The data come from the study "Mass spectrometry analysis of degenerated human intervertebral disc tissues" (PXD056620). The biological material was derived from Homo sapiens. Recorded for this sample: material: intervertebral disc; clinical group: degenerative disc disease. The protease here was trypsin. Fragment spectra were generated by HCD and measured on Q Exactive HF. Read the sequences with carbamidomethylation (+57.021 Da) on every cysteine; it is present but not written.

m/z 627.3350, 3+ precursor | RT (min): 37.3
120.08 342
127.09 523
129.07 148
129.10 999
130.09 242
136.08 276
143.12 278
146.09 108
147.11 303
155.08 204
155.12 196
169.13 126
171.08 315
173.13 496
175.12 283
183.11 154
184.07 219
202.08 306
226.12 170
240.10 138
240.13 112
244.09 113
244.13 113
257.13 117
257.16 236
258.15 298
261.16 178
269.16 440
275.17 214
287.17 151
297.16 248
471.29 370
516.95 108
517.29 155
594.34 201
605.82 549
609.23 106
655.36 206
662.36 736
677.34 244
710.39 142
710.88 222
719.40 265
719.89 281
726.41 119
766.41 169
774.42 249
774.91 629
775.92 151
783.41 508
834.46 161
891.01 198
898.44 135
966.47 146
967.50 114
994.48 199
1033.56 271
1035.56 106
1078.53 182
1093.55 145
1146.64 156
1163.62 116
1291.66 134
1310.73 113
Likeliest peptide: GGSIQQYIYK[+14.0157]QEPVQK
Confidence: fairly high
Other candidates: n/a
Mods: methylation on K10; Molecular formula: C85H134N22O26; Calculated monoisotopic mass: 1878.9840 Da; Precursor error: -0.4 ppm; Bond coverage: 9 of 15; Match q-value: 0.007; Protein: Proteoglycan 4 (PRG4, Q92954); Location: 1265-1280; Organism: Homo sapiens
Peaks accounted for:
120.08 342 ?
127.09 523 ?
129.07 148 ?
129.10 999 y1-H2O
130.09 242 y1-NH3
136.08 276 immonium Y
143.12 278 ?
146.09 108 ?
147.11 303 y1
155.08 204 ?
155.12 196 ?
169.13 126 ?
171.08 315 ?
173.13 496 ?
175.12 283 ?
183.11 154 ?
184.07 219 b3-H2O
202.08 306 b3
226.12 170 ?
240.10 138 ?
240.13 112 ?
244.09 113 ?
244.13 113 ?
257.13 117 ?
257.16 236 y2-H2O
258.15 298 y2-NH3
261.16 178 ?
269.16 440 ?
275.17 214 y2
287.17 151 ?
297.16 248 b4-H2O
471.29 370 y4
516.95 108 ?
517.29 155 y8^2+
594.34 201 ?
605.82 549 ?
609.23 106 ?
655.36 206 y10^2+
662.36 736 ?
677.34 244 ?
710.39 142 y6-H2O
710.88 222 y11-NH3^2+
719.40 265 y11^2+
719.89 281 y11^2+ isotope
726.41 119 ?
766.41 169 ?
774.42 249 y12-H2O^2+
774.91 629 y12-NH3^2+
775.92 151 ?
783.41 508 y12^2+
834.46 161 ?
891.01 198 ?
898.44 135 ?
966.47 146 ?
967.50 114 ?
994.48 199 ?
1033.56 271 y8
1035.56 106 ?
1078.53 182 ?
1093.55 145 ?
1146.64 156 y9
1163.62 116 ?
1291.66 134 ?
1310.73 113 ?